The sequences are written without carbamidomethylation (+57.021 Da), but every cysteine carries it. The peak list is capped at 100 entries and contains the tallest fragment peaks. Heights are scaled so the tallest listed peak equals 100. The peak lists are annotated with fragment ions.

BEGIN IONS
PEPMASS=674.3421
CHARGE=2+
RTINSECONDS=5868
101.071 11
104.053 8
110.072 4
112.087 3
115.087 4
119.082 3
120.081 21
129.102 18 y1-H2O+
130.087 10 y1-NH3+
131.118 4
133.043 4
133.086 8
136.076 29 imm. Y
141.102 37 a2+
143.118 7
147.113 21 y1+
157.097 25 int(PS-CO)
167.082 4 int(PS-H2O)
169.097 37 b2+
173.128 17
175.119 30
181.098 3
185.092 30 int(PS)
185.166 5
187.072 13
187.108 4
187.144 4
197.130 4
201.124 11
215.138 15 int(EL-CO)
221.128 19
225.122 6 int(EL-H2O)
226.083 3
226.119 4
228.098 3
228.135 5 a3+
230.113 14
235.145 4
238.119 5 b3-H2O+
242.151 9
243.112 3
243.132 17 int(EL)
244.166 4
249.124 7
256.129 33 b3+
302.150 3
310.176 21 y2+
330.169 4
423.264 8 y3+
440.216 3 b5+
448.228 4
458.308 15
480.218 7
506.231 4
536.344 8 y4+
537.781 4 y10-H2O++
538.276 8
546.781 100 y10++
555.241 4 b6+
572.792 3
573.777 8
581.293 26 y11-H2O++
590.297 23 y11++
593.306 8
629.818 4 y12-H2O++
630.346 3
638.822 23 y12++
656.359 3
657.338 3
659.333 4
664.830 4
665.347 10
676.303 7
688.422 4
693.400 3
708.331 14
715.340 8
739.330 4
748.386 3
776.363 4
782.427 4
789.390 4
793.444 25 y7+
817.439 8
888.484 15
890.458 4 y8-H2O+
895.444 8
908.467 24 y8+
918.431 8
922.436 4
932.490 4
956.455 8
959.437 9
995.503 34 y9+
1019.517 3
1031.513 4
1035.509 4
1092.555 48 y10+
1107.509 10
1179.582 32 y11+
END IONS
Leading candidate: APSPSN[+0.9840]GAELLYK
Est. probability: 99%
Mods: deamidation on N6
Mass error: -1.6 ppm
Backbone bonds with an ion: 10 of 12
Protein: Receptor expression-enhancing protein 5 (REEP5, Q00765)
Location: 126-138

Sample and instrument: The biological material was derived from Homo sapiens. Recorded for this sample: material: colorectal tissue, microdissected cells (FFPE); clinical group: normal mucosa. Fragmentation was carried out by HCD.